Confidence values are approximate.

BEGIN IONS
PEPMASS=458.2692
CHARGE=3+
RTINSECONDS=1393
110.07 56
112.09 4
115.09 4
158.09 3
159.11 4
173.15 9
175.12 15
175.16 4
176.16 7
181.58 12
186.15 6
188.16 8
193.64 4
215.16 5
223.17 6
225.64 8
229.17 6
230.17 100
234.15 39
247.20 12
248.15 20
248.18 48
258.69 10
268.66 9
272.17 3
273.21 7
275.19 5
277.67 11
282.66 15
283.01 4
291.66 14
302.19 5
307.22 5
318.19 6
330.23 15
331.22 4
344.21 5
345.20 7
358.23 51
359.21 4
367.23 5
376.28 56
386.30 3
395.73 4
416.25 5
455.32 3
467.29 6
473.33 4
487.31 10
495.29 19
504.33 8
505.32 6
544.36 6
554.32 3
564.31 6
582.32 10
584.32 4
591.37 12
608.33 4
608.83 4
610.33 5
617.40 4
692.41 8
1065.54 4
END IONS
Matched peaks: 110.07 (imm(H)), 230.17 (cleaved tag), 248.15 (b2++), 282.66 (b3-H2O++), 291.66 (b3++), 330.23 (a1), 358.23 (b1), 376.28 (y1), 467.29 (a2), 487.31 (y2-NH3), 495.29 (b2), 504.33 (y2), 554.32 (a3), 564.31 (b3-H2O), 582.32 (b3), 591.37 (y3), 692.41 (y4)
Ranking:
- [+229.1629]-QHSVTSQK[+229.1629] (99%)
PTMs: a TMT 6/10/11-plex tag on the N-terminus and a TMT 6/10/11-plex tag on K8
Theoretical neutral mass: 1371.7876 Da
Mass error: -1.3 ppm
Protein: Biorientation of chromosomes in cell division protein 1-like 1 (Bod1l, E9Q6J5)
Location: 853-860
Protein's organism: Mus musculus
Neutral mass: 1371.786 Da
Residues whose order the peaks leave open: none

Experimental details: The specimen is from Mus musculus. Conditions of this sample: strain: C57BL/6J background; material: hippocampus; time: postnatal day 20; extract: total proteome (phospho-enrichment flow-through), high-pH reversed-phase fraction; tmt mix: 5 control and 5 Ndr1/2 double knockout hippocampi; fraction: high-pH fraction 4. Proteins were proteolysed with trypsin. Peptides were fragmented with HCD and the spectra were recorded on Orbitrap Eclipse.